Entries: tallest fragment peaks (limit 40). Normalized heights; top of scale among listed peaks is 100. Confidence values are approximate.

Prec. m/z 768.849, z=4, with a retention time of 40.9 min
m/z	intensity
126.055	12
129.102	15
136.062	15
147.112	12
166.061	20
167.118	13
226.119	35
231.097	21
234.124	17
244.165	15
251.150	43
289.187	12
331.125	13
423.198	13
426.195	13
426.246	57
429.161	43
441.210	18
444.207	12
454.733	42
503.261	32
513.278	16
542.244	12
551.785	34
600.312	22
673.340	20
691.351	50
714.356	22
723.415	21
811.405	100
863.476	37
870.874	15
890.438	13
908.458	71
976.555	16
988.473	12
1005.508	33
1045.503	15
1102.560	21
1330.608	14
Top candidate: IHPQSQPQEDTS(+79.97)PESDIPPPPNSSPPGR as its M+1 isotope, 0.65; IHPQSQPQEDTSPES(+79.97)DIPPPPNSSPPGR as its M+1 isotope, 0.15; IHPQSQPQEDT(+79.97)SPESDIPPPPNSSPPGR as its M+1 isotope, 0.10
Positional isomers that this scan does not fully resolve.
Species: Mus musculus
Observed mass: 3071.367 Da (M+1 peak)
Peak labels for the leading candidate: [(226.12, "int. PQ"), (251.15, "b2"), (426.25, "y4"), (429.16, "int. PESD"), (441.21, "int. PQSQ"), (454.73, "y9^2"), (503.26, "y10^2"), (513.28, "y5"), (542.24, "int. PESDI"), (551.79, "y11^2"), (600.31, "y6"), (673.34, "b6-18"), (691.35, "b6"), (714.36, "y7"), (811.41, "y8"), (908.46, "y9"), (1005.51, "y10"), (1045.50, "b9"), (1102.56, "y11"), (1330.61, "b12-98")]

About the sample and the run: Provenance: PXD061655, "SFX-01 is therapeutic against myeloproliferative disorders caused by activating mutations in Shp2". Organism(s): Mus musculus. The study tests whether the sulforaphane complex SFX-01 inhibits hyperactive Shp2 in a Ptpn11 D61G mouse model of Noonan syndrome. For phosphoproteomics, CD11b+ myeloid bone marrow cells from wild-type or Ptpn11 D61G heterozygous mice were treated with PBS or 10 µM SFX-01 for 2 h, and their phosphopeptides were profiled. Recorded for this sample: material: CD11b+ myeloid bone marrow cells; genotype: Ptpn11 D61G heterozygous; time: 2 h; medium: serum-free medium; extract: TiO2-enriched phosphopeptides. Cleavage enzyme: trypsin. MS used: Q Exactive.